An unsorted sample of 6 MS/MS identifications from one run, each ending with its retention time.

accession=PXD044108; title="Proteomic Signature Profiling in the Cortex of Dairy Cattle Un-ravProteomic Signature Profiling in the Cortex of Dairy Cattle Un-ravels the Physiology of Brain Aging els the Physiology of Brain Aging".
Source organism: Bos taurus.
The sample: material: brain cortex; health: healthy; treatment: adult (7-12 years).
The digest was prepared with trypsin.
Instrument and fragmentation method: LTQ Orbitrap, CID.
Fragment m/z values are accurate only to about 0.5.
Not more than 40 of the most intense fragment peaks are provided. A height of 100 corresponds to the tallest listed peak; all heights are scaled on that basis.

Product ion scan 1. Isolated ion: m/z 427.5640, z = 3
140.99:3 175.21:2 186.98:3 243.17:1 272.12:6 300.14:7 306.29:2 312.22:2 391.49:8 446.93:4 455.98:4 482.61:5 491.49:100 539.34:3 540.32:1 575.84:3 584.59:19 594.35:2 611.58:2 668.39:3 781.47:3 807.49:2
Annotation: 175.21 is y1, 312.22 is y2, 539.34 is y4, 668.39 is y5, 781.47 is y6, 391.49 is y6++, 455.98 is y7++, 491.49 is y8++, 584.59 is y9++, 300.14 is b2, 446.93 is y7-H2O++, 272.12 is a2, 540.32 is y4 isotope
Putative IDs:
#1 LWAEIENLHR | 0.99
Recorded at 101.2 min

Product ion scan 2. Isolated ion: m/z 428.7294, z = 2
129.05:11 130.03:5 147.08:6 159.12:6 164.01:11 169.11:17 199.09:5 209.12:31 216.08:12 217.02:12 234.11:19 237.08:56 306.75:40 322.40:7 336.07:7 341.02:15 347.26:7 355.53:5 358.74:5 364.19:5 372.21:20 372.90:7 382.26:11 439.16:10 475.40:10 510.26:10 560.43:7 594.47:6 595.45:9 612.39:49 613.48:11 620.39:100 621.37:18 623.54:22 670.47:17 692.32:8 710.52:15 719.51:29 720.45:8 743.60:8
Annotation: 147.08 is y1, 234.11 is y2, 347.26 is y3, 620.39 is y6, 719.51 is y7, 237.08 is b2, 439.16 is b4, 510.26 is b5, 623.54 is b6, 710.52 is b7, 129.05 is y1-H2O, 216.08 is y2-H2O, 692.32 is b7-H2O, 209.12 is a2, 621.37 is y6 isotope, 720.45 is y7 isotope
Putative IDs:
#1 HVSDAISK | 0.99
Recorded at 26.5 min

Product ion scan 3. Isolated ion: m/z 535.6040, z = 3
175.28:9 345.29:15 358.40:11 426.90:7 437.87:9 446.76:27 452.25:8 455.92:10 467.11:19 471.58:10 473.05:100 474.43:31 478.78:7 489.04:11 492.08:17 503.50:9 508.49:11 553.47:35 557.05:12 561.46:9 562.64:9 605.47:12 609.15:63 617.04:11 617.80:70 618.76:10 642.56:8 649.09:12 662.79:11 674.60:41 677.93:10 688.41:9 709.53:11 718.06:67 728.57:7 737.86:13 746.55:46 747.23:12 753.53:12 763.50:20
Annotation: 175.28 is y1, 345.29 is y3, 474.43 is y4, 605.47 is y5, 489.04 is y8++, 553.47 is y9++, 617.80 is y10++, 674.60 is y11++, 718.06 is y12++, 746.55 is y13++, 492.08 is b9-H2O++ or y13-H2O+++
Putative IDs:
#1 LGSLEEKDQMEAVR | 0.99
Recorded at 71.9 min

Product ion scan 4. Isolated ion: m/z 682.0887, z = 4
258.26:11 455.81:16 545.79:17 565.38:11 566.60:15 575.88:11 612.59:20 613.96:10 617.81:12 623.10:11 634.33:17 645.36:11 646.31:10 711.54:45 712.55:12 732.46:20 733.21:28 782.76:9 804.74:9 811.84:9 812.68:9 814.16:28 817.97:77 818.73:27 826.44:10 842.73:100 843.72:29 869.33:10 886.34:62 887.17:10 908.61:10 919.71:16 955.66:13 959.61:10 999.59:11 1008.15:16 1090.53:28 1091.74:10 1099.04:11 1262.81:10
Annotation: 782.76 is y7, 919.71 is y8, 455.81 is y12+++, 732.46 is y13++, 814.16 is y14++, 842.73 is y15++, 886.34 is y16++, 612.59 is b6, 826.44 is b8, 955.66 is b9, 1262.81 is b12, 817.97 is b23+++, 258.26 is y2-NH3, 623.10 is b12-H2O++, 634.33 is y17+++ or y11++, 711.54 is y6 or b7, 1008.15 is y18++ or b19++
Putative IDs:
#1 AGRVDLVDESGYVPGYKHAGTYDQK | 0.99
Recorded at 86.3 min

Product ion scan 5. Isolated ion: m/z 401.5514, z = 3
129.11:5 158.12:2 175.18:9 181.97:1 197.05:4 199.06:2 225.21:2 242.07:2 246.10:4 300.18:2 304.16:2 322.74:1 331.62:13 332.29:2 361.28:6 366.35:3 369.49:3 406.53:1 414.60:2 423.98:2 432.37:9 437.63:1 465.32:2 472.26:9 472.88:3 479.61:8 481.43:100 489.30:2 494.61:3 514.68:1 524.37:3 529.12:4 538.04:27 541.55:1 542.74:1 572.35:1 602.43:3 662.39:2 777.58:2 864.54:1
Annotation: 175.18 is y1, 432.37 is y3, 662.39 is y5, 331.62 is y5++, 481.43 is y8++, 538.04 is y9++, 472.26 is y8-H2O++, 524.37 is b5-NH3
Putative IDs:
#1 KLPSDTEKER | 0.99
Recorded at 26.9 min

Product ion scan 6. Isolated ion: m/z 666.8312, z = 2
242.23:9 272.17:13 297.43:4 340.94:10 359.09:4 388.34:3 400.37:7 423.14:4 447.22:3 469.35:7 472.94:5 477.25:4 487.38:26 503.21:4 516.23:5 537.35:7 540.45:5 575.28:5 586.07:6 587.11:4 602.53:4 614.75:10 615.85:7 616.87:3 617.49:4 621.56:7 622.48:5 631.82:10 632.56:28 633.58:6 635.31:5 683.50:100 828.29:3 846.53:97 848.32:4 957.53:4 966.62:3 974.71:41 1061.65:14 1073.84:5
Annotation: 272.17 is y2, 400.37 is y3, 683.50 is y6, 846.53 is y7, 974.71 is y8, 1073.84 is y9, 537.35 is y9++, 1061.65 is b10, 957.53 is y8-NH3, 242.23 is b3-H2O, 487.38 is b5 or y4
Putative IDs:
#1 DGSVQYPVSQPR | 0.99
Recorded at 64.2 min